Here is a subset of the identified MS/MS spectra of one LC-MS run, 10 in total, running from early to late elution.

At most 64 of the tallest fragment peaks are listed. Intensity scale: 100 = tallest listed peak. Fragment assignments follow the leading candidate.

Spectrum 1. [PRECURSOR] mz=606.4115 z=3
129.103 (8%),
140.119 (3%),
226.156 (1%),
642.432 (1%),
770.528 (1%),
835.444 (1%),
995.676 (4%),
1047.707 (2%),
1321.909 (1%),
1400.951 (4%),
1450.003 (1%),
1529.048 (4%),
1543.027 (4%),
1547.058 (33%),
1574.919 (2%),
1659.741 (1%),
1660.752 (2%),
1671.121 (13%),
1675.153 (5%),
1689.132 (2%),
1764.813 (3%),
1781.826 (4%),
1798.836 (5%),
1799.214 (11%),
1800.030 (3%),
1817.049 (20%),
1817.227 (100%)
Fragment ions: 129.103: y1-18; 642.432: y6; 770.528: y7; 995.676: y9; 1047.707: b10; 1321.909: y12; 1450.003: y13; 1543.027: b15; 1547.058: y14; 1671.121: b16; 1675.153: y15; 1817.227: precursor
Peptide: AAKPKVVKPKKAAPKKK
Est. probability: 99%
PTMs: none

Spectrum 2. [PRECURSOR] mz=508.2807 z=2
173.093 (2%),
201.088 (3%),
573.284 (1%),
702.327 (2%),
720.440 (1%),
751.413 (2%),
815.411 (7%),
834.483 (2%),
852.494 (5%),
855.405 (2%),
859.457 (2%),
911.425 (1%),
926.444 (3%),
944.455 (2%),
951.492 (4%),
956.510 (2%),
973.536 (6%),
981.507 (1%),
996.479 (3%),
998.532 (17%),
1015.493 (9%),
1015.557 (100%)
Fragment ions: 720.440: b6; 834.483: b7; 859.457: y7; 1015.557: precursor
Peptide: RRGPPRNY
Est. probability: 90%
PTMs: none

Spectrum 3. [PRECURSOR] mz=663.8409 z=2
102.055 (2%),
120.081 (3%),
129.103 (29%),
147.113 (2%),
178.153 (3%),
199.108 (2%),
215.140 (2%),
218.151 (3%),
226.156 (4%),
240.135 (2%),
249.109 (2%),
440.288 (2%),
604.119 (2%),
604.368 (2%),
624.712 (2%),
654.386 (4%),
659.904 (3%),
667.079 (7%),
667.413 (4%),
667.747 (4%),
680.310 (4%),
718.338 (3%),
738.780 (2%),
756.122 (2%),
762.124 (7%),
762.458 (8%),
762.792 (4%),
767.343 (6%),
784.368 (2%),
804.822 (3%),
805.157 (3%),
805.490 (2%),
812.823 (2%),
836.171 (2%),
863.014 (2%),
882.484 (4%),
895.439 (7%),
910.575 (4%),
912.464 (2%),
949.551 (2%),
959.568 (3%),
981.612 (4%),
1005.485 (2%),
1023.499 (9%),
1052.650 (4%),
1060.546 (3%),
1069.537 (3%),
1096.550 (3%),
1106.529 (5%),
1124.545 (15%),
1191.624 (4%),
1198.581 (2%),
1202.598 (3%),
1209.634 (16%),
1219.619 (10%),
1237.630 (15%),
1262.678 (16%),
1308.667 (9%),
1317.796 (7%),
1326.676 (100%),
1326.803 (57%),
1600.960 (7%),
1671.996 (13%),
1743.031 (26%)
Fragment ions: 102.055: imm. E; 120.081: imm. F; 240.135: b2-18; 680.310: b5; 767.343: b6; 895.439: b7; 1005.485: b8-18; 1023.499: b8; 1060.546: b9-64; 1069.537: y9; 1096.550: a9; 1106.529: b9-18; 1124.545: b9; 1198.581: y10; 1209.634: a10; 1219.619: b10-18; 1237.630: b10; 1326.676: precursor
Peptide: KEM[Oxidation]QFSKQTIA
Est. probability: 99%
PTMs: oxidation on M3

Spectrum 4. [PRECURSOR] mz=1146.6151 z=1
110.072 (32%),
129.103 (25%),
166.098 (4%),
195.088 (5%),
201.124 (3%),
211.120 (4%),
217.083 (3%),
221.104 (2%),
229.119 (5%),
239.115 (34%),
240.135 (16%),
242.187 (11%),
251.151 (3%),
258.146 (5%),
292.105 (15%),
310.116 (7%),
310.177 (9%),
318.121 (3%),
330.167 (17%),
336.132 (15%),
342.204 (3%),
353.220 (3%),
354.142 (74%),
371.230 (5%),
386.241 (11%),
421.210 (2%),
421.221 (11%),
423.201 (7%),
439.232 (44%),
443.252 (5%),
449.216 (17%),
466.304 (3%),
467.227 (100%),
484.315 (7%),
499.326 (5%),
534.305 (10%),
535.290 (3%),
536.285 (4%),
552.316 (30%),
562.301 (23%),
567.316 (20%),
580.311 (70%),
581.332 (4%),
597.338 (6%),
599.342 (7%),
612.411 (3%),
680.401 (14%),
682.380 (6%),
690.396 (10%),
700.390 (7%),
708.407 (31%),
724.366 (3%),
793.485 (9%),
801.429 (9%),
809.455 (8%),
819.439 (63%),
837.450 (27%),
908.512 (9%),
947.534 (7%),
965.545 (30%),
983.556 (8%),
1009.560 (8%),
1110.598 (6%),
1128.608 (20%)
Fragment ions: 110.072: imm. H; 201.124: internal DI-28; 211.120: a2; 217.083: internal TD; 229.119: internal DI; 239.115: b2; 240.135: internal KE-18; 242.187: internal LK; 258.146: internal KE; 310.177: y2; 330.167: internal TDI; 342.204: internal DIL; 353.220: internal LKE-18; 354.142: b3; 371.230: internal LKE; 386.241: internal KEK; 421.210: y3-18; 439.232: a4; 443.252: internal TDIL; 449.216: b4-18; 467.227: b4; 484.315: internal ILKE; 499.326: internal LKEK; 552.316: a5; 562.301: b5-18; 567.316: y4; 580.311: b5; 680.401: y5; 690.396: b6-18; 708.407: b6; 793.485: y6; 809.455: a7; 819.439: b7-18; 837.450: b7; 908.512: y7; 947.534: b8-18; 965.545: b8; 1009.560: y8; 1128.608: precursor-18
Peptide: HTDILKEKY
Est. probability: 99%
PTMs: none

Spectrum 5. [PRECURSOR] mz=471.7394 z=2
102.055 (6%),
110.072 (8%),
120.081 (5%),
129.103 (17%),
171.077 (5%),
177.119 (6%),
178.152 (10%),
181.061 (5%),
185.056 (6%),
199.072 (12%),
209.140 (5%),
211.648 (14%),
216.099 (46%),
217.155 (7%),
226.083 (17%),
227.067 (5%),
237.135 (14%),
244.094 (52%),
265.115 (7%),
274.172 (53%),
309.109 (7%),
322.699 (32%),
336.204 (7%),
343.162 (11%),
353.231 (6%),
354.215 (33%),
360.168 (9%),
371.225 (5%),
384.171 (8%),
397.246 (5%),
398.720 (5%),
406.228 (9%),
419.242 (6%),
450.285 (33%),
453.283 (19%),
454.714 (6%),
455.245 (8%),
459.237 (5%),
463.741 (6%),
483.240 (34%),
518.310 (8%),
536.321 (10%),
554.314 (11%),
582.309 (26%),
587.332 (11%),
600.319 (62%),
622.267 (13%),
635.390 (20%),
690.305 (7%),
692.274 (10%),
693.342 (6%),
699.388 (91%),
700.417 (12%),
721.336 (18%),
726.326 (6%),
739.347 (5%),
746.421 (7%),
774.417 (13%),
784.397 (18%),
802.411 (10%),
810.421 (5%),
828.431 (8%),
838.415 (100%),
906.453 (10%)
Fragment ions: 102.055: imm. E; 110.072: imm. H; 216.099: a2; 217.155: y2; 226.083: b2-18; 227.067: b2-17; 244.094: b2; 336.204: y3-18; 343.162: b3; 354.215: y3; 384.171: internal M[Oxidation]VH; 453.283: y4; 483.240: internal VM[Oxidation]VH; 536.321: y5-64; 600.319: y5; 635.390: y6-64; 699.388: y6; 726.326: b6; 810.421: y7-18; 828.431: y7
Peptide: NEVM[Oxidation]VHVV
Est. probability: 99%
PTMs: oxidation on M4
Another precursor seems to contribute: DQLKVHGF, 2+, precursor 472.25. Ions: 360.168: y3; 459.237: y4; 587.332: y5; 700.417: y6

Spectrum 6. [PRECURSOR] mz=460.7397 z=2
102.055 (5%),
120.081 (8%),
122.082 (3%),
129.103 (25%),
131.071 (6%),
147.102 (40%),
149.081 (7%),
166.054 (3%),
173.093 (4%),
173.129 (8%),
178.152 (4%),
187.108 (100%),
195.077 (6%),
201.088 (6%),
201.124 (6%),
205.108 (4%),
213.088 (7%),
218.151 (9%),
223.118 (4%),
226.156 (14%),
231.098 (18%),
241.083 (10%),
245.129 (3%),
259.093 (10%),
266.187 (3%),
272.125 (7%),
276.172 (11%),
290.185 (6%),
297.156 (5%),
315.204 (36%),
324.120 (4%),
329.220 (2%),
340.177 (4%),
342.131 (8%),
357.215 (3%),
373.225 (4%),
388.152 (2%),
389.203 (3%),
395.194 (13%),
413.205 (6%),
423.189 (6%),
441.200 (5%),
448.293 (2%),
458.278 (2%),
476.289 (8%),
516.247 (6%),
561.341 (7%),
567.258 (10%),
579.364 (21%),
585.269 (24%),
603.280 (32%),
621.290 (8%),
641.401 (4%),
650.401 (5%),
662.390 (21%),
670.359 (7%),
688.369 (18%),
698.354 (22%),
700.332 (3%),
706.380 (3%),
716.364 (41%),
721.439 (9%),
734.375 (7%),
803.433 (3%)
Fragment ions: 102.055: a1; 120.081: imm. F; 187.108: y2; 231.098: a2; 241.083: b2-18; 259.093: b2; 329.220: internal KSI; 388.152: b3-18; 476.289: internal FKSI; 516.247: b4-18; 603.280: b5-18; 621.290: b5; 662.390: y6; 706.380: a6; 716.364: b6-18; 734.375: b6
Peptide: EEFKSIPA
Est. probability: 90%
PTMs: none

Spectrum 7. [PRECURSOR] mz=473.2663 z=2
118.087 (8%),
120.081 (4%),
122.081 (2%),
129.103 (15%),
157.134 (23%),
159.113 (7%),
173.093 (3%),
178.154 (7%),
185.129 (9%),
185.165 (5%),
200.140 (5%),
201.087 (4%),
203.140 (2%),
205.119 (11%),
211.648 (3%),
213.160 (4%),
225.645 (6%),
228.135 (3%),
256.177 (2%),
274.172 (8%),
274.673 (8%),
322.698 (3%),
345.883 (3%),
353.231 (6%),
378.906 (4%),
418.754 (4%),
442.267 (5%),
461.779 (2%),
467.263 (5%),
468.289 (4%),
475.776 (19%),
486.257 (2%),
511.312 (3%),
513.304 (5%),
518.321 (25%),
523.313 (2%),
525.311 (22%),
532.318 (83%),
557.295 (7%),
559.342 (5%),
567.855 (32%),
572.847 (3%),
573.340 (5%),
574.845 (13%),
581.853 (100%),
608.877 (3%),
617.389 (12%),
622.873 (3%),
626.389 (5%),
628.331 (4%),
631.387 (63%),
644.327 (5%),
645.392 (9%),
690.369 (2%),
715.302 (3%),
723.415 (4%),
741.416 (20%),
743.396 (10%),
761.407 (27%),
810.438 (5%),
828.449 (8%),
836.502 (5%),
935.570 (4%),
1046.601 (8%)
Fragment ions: 118.087: y1; 157.134: a2; 185.129: b2; 205.119: y2; 513.304: b5; 626.389: b6; 690.369: y6; 741.416: b7; 743.396: y7-18; 761.407: y7; 810.438: b8-18; 828.449: b8
Peptide: ALAKEIDSV
Est. probability: 99%
PTMs: none

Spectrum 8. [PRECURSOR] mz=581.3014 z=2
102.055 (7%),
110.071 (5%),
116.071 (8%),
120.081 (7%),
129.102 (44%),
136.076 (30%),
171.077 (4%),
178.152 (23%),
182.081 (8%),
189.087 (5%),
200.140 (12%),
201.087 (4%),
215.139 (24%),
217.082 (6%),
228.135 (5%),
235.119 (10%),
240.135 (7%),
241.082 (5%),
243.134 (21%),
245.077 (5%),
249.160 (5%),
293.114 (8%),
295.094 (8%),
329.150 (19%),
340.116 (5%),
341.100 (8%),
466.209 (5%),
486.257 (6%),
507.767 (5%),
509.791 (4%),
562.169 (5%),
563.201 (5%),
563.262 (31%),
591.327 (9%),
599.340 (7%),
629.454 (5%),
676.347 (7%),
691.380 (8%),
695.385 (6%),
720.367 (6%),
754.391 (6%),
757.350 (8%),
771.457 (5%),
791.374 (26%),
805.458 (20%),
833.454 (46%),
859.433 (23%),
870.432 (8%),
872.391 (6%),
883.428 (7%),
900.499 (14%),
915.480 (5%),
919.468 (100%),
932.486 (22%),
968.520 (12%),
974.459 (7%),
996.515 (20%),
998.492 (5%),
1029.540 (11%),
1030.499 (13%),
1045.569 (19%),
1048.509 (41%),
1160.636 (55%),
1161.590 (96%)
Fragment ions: 102.055: imm. E; 110.071: imm. H; 120.081: imm. F; 136.076: imm. Y; 215.139: a2; 235.119: b4-17^2; 243.134: b2; 329.150: y2; 466.209: y3; 486.257: b4; 563.262: y4; 599.340: b5; 676.347: y5; 791.374: y6; 805.458: a7; 833.454: b7; 919.468: y7; 968.520: a8; 996.515: b8; 1030.499: y8-18; 1048.509: y8; 1161.590: precursor
Peptide: IEKDLPHYF
Est. probability: 99%
PTMs: none

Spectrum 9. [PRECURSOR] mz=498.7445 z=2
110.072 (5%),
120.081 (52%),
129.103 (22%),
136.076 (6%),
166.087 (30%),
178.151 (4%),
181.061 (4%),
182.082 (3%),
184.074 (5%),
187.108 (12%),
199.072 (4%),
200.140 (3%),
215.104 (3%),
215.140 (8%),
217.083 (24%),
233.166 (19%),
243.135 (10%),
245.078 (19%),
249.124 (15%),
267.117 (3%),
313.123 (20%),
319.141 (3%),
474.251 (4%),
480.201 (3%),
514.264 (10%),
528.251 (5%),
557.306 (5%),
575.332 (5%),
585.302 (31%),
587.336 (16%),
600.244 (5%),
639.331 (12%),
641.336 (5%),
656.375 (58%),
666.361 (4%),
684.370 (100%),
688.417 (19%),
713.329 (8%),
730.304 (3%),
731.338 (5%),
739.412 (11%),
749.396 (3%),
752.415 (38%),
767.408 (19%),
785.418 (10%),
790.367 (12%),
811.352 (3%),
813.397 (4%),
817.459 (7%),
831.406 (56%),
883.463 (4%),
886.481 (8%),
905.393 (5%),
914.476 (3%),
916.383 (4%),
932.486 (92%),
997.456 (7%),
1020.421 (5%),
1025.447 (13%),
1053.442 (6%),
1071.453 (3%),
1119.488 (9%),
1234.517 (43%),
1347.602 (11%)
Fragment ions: 120.081: imm. F; 166.087: y1; 215.140: internal EL-28; 217.083: a2; 243.135: internal EL; 245.078: b2; 249.124: b4-17^2; 313.123: y2; 474.251: internal RAVM[Oxidation]; 514.264: b4; 557.306: a5; 575.332: y5-64; 585.302: b5; 639.331: y5; 656.375: a6; 666.361: b6-18; 684.370: b6; 688.417: y6-64; 752.415: y6; 767.408: b7-64; 813.397: b7-18; 817.459: y7-64; 831.406: b7
Peptide: DELRAVM[Oxidation]F
Est. probability: 99%
PTMs: oxidation on M7
Another precursor seems to contribute: FIDVDDERWHY, 3+, precursor 498.89. Ions: 182.082: y1; 319.141: y2; 790.367: y5; 905.393: y6; 1020.421: y7; 1119.488: y8; 1234.517: y9; 1347.602: y10

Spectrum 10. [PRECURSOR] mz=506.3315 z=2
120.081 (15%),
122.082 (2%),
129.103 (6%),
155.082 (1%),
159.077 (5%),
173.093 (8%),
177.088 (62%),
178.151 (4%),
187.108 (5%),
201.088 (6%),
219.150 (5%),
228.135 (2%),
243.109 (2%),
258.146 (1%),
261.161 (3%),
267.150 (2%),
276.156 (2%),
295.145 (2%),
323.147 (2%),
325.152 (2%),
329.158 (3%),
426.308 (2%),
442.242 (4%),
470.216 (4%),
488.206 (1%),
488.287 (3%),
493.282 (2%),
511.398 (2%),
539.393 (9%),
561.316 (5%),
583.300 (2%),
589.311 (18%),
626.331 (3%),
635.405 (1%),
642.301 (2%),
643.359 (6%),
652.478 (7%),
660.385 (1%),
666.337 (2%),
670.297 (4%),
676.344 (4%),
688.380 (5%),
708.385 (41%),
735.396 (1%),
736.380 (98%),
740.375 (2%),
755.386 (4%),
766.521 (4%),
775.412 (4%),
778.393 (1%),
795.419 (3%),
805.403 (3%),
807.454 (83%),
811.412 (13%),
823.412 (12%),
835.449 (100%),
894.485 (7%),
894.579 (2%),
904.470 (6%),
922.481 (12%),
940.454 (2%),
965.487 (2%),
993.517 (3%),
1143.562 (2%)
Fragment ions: 228.135: y2-18; 426.308: b4; 511.398: a5; 539.393: b5; 652.478: b6; 766.521: b7; 894.579: b8
Peptide: KLALLINQV
Est. probability: 90%
PTMs: none

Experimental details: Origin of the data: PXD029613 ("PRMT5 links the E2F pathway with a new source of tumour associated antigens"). The sample was taken from Homo sapiens. Experimental condition: strain: HCT116; material: colon cancer cells. These are peptides measured without any protease digest. Which instrument? Orbitrap Fusion Lumos.